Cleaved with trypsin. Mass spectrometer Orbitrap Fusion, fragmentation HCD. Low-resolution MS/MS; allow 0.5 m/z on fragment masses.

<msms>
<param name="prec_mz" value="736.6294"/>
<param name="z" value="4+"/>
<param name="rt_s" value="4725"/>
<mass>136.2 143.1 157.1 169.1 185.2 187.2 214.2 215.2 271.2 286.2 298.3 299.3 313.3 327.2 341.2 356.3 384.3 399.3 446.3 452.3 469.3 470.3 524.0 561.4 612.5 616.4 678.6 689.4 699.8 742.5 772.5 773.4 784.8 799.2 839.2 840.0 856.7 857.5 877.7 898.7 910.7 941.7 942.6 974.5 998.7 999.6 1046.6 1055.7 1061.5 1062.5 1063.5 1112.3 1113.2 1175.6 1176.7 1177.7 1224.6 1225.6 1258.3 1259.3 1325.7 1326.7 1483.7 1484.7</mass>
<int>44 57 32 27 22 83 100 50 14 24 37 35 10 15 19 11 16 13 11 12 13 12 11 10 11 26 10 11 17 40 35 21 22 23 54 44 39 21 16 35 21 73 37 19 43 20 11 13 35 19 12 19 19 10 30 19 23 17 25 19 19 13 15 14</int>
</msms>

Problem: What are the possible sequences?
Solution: LTTLYENLSIHNQQLEEEVKDLADK
Conf.: secure
Not ruled out: nothing close

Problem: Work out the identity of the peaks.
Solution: 136.2 = Y immonium; 187.2 = a2; 298.3 = b3-H2O; 446.3 = y4; 524.0 = y9²⁺; 561.4 = y5; 689.4 = y6; 784.8 = y20³⁺; 839.2 = y21³⁺; 898.7 = y15²⁺; 910.7 = y23³⁺; 998.7 = y17²⁺; 1046.6 = y9; 1112.3 = y19²⁺; 1175.6 = y10; 1176.7 = y20²⁺; 1258.3 = y21²⁺

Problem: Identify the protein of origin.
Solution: Serine/threonine-protein kinase MRCK alpha (CDC42BPA, Q5VT25), residues 786 to 810.

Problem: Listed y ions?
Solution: y4, y5, y6, y9, y10, y15, y17, y19, y20, y21 and y23.

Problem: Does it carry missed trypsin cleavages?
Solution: 1 left uncut: after K20.

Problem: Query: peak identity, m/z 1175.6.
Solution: Assignment for m/z 1175.6: y10, i.e. the last 10 residues (EEEVKDLADK), charge 1+.